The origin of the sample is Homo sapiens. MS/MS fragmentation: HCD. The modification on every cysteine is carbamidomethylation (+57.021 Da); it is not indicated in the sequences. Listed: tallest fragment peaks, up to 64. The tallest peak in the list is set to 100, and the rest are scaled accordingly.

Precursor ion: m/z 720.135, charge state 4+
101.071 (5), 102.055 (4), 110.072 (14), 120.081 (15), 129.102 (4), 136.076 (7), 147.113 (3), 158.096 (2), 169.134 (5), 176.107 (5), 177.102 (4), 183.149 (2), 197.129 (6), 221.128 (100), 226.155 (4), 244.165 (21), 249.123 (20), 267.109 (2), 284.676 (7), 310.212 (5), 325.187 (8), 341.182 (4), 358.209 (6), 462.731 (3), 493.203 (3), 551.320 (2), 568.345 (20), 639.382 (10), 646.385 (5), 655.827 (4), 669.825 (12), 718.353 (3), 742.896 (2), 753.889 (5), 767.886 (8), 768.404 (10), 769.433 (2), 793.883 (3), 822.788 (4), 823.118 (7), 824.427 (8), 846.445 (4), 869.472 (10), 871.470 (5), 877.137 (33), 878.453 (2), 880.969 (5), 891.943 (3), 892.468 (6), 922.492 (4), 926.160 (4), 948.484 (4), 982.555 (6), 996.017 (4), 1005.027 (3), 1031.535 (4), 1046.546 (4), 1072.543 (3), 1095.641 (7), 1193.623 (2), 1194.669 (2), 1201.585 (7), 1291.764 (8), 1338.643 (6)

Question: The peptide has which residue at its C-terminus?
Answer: It is lysine (K).

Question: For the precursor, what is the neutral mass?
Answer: 2876.511 Da, the result of (m/z minus 1.00728) times 4.

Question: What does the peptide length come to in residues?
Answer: The peptide is 25 residues long.

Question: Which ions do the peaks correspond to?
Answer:
147.113,y(1)
244.165,y(2)
358.209,y(3)
568.345,y(5)
284.676,y(5)^2
639.382,y(6)
869.472,y(8)
982.555,y(9)
1095.641,y(10)
1291.764,y(12)
646.385,y(12)^2
822.788,y(22)^3
877.137,y(23)^3
926.160,y(24)^3
249.123,b(2)
462.731,b(7)^2
793.883,b(13)^2
891.943,b(15)^2
948.484,b(16)^2
1005.027,b(17)^2
129.102,y(1)-18
226.155,y(2)-18
341.182,y(3)-17
551.320,y(5)-17
996.017,b(17)-18^2
1046.546,b(18)-18^2
221.128,a(2)
169.134,internal PV-28
197.129,internal PV
267.109,internal EH
310.212,internal PVL
325.187,internal PLN
493.203,internal PEEH
102.055,E immonium
110.072,H immonium
120.081,F immonium
136.076,Y immonium
823.118,y(22)^3 iso1

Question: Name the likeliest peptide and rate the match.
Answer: TFYNELRVAPEEHPVLLTEAPLNPK - 99%

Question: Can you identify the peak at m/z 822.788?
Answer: mz=822.788; ion=y(22)^3; description=the last 22 residues (NELRVAPEEHPVLLTEAPLNPK), charge 3+

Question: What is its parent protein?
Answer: Actin, cytoplasmic 2 (ACTG1, P63261), residues 89 to 113; it is shared, with other genes numbering 1.

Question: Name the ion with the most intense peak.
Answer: m/z 221.128 is labelled a(2), which refers to the first 2 residues (TF), charge 1+, minus CO.

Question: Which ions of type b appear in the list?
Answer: b2, b7, b13, b15, b16 and b17.